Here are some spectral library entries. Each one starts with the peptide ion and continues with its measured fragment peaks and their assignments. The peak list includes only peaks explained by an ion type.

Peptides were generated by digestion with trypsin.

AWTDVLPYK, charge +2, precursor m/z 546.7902
1. (835.45, 100) "y7"
2. (407.23, 91) "y3"
3. (230.13, 44) "a2"
4. (258.12, 38) "b2"
5. (734.41, 26) "y6"
6. (619.38, 17) "y5"
7. (520.31, 16) "y4"
8. (159.09, 13) "immonium W"
9. (316.15, 12) "internal TDV"
10. (147.11, 10) "y1"
11. (310.18, 9) "y2"
12. (261.12, 8) "internal PY"
13. (233.13, 6) "internal PY-CO"
14. (389.22, 4) "y3-H2O"
15. (217.08, 3) "internal TD"
16. (199.07, 2) "internal TD-H2O"
17. (240.11, 1) "b2-H2O"
Probability correct: 0.99

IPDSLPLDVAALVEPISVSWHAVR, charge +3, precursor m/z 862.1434
1. (1151.63, 100) "y10"
2. (1092.59, 38) "b11"
3. (1280.67, 37) "y11"
4. (941.50, 34) "y8"
5. (576.32, 20) "y10^2+"
6. (755.39, 19) "y6"
7. (1379.74, 18) "y12"
8. (851.45, 16) "b8"
9. (1021.56, 13) "b10"
10. (950.52, 13) "b9"
11. (1205.68, 11) "b12"
12. (1054.58, 10) "y9"
13. (854.46, 10) "y7"
14. (326.17, 9) "b3"
15. (567.31, 8) "y10-H2O^2+"
16. (631.84, 8) "y11-H2O^2+"
17. (668.36, 7) "y5"
18. (413.20, 7) "b4"
19. (395.19, 6) "b4-H2O"
20. (498.29, 6) "a5"
21. (1262.66, 6) "y11-H2O"
22. (482.28, 6) "y4"
23. (526.29, 6) "b5"
24. (425.24, 5) "internal PLDV"
25. (738.37, 5) "y6-NH3"
26. (229.12, 5) "internal LD"
27. (1074.58, 5) "b11-H2O"
28. (300.12, 5) "internal PDS"
29. (471.25, 5) "y8^2+"
30. (837.43, 4) "y7-NH3"
31. (496.28, 4) "internal PLDVA"
32. (175.12, 4) "y1"
33. (508.28, 4) "b5-H2O"
34. (298.17, 4) "a3"
35. (345.23, 3) "y3"
36. (201.12, 3) "internal SL"
37. (385.21, 3) "a4"
38. (102.05, 2) "immonium E"
Probability correct: 0.90
Other candidates: PIDSLPLDVAALVEPISVSWHAVR - 0.10

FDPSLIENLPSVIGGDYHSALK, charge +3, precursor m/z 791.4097
1. (947.46, 100) "y9"
2. (1343.69, 65) "y13"
3. (1060.54, 50) "y10"
4. (120.08, 35) "immonium F"
5. (284.16, 30) "internal PSV"
6. (266.15, 24) "internal PSV-H2O"
7. (654.34, 19) "internal PSLIEN"
8. (357.18, 17) "internal IEN"
9. (890.44, 17) "y8"
10. (298.17, 16) "internal PSL"
11. (1246.64, 13) "y12"
12. (235.11, 12) "a2"
13. (1159.61, 11) "y11"
14. (147.11, 10) "y1"
15. (263.10, 9) "b2"
16. (136.08, 9) "immonium Y"
17. (555.33, 9) "y5"
18. (1325.68, 9) "y13-H2O"
19. (540.30, 8) "internal PSLIE"
20. (1029.53, 8) "b9"
21. (418.27, 8) "y4"
22. (110.07, 8) "immonium H"
23. (560.27, 8) "b5"
Probability correct: 0.99

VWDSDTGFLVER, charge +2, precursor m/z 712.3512
1. (1138.54, 100) "y10"
2. (1023.51, 40) "y9"
3. (821.45, 33) "y7"
4. (120.08, 29) "immonium F"
5. (258.16, 25) "a2"
6. (159.09, 23) "immonium W"
7. (936.48, 15) "y8"
8. (175.12, 12) "y1"
9. (286.15, 12) "b2"
10. (1324.63, 9) "y11"
11. (1120.53, 9) "b10"
Probability correct: 0.90

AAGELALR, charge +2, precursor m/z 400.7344
1. (658.39, 100) "y6"
2. (115.09, 49) "a2"
3. (472.33, 38) "y4"
4. (175.12, 26) "y1"
5. (729.42, 20) "y7"
6. (359.24, 18) "y3"
7. (601.37, 11) "y5"
8. (102.05, 6) "immonium E"
9. (300.16, 5) "internal GEL"
10. (640.38, 5) "y6-H2O"
Probability correct: 0.99

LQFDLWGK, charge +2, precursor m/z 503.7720
1. (765.39, 100) "y6"
2. (120.08, 89) "immonium F"
3. (390.21, 49) "y3"
4. (242.15, 40) "b2"
5. (204.13, 39) "y2"
6. (876.43, 37) "y7-NH3"
7. (159.09, 30) "immonium W"
8. (618.33, 29) "y5"
9. (376.19, 25) "internal FDL"
10. (225.12, 23) "b2-NH3"
11. (875.44, 22) "y7-H2O"
12. (893.46, 14) "y7"
Probability correct: 0.98